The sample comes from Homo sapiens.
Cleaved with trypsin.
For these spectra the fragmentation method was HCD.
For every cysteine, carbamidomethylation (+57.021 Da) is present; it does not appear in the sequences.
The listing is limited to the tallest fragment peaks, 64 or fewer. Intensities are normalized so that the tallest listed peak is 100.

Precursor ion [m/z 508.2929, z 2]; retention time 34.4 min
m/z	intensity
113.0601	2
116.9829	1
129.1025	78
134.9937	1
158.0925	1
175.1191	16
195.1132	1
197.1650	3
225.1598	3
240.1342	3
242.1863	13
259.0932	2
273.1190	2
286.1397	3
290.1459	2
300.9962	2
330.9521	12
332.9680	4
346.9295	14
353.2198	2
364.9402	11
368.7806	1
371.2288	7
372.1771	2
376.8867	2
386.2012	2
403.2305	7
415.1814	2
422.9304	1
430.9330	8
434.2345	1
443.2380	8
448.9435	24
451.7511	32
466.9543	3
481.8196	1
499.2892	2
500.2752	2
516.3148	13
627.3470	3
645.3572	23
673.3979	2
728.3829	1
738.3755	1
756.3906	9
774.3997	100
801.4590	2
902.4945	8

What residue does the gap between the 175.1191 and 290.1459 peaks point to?
The gap is 115.0268, which matches asparagine (N) with deamidation, residue mass 115.0269.

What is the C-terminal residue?
Arginine (R).

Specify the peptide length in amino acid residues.
The peptide has 8 residues.

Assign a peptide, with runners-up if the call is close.
LKEEILN[Deamidated]R (firm, 99%)

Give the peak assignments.
158.0925 y1-NH3
175.1191 y1
225.1598 b2-NH3
242.1863 b2
259.0932 internal EE
273.1190 y2-NH3
290.1459 y2
353.2198 b3-H2O
371.2288 b3
372.1771 internal EEI
386.2012 y3-NH3
403.2305 y3
443.2380 y7-NH3++
451.7511 y7++
499.2892 precursor-H2O++
500.2752 b4
516.3148 y4
627.3470 y5-H2O
645.3572 y5
756.3906 y6-H2O
774.3997 y6
902.4945 y7

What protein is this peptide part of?
Mitochondrial tRNA methylthiotransferase CDK5RAP1 (CDK5RAP1, Q96SZ6), residues 188 to 195.

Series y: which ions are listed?
y1, y2, y3, y4, y5, y6 and y7.

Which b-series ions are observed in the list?
b2, b3 and b4.